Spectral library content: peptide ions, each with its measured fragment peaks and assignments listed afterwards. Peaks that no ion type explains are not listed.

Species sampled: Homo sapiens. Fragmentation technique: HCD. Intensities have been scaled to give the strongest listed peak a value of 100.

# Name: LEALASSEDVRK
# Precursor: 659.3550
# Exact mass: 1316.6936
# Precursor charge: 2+
129.103(7) "y1-H2O"
147.113(4) "y1"
157.134(17) "int AL-CO"
185.129(19) "int AL"
201.088(5) "int EA"
215.140(44) "a2"
243.135(87) "b2"
296.163(11) "b3-H2O"
303.215(4) "y2"
314.173(85) "b3"
367.200(3) "y6^2"
385.209(14) "int EALA"
402.284(63) "y3"
502.774(6) "y9^2"
517.313(7) "y4"
538.292(17) "y10^2"
733.392(31) "y6"
802.410(4) "y7-H2O"
820.421(74) "y7"
873.444(11) "y8-H2O"
891.458(100) "y8"
1004.539(33) "y9"
1075.586(44) "y10"
END
Probability correct: 99%

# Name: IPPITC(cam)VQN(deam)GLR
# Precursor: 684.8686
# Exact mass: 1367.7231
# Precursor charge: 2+
175.119(9) "y1"
183.149(29) "a2"
195.113(3) "int PP"
211.144(17) "b2"
308.197(7) "b3"
312.192(2) "int PIT"
345.224(35) "y3"
409.244(3) "int PPIT"
442.241(2) "y4-H2O"
460.251(10) "y4"
472.222(2) "int PITC(cam)"
570.799(2) "y10-H2O^2"
571.289(2) "y5-NH3"
579.800(19) "y10^2"
588.310(6) "y5"
619.322(3) "y11-H2O^2"
628.327(100) "y11^2"
687.379(4) "y6"
847.408(10) "y7"
948.457(33) "y8"
1061.541(13) "y9"
1141.571(3) "y10-NH3"
1158.593(88) "y10"
1255.644(4) "y11"
END
Probability correct: 99%

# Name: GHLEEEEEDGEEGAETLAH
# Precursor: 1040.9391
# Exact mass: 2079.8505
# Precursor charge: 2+
110.072(33) "imm. H"
156.078(88) "y1"
167.094(16) "a2"
195.089(100) "b2"
227.115(42) "y2"
308.174(59) "b3"
340.201(12) "y3"
437.217(42) "b4"
441.248(19) "y4"
566.261(35) "b5"
570.295(7) "y5"
695.304(31) "b6"
698.342(23) "y7"
824.348(20) "b7"
827.391(15) "y8"
953.404(21) "b8"
954.389(12) "b18-H2O^2"
1013.461(41) "y10"
1031.938(21) "precursor-H2O^2"
1032.430(33) "precursor-NH3^2"
1068.411(27) "b9"
1128.477(23) "y11"
1254.485(12) "b11"
1383.527(11) "b12"
1384.522(12) "b12 iso1"
1386.583(22) "y13"
1515.637(17) "y14"
1644.674(18) "y15"
1773.711(15) "y16"
1854.782(13) "b17"
END
Probability correct: 99%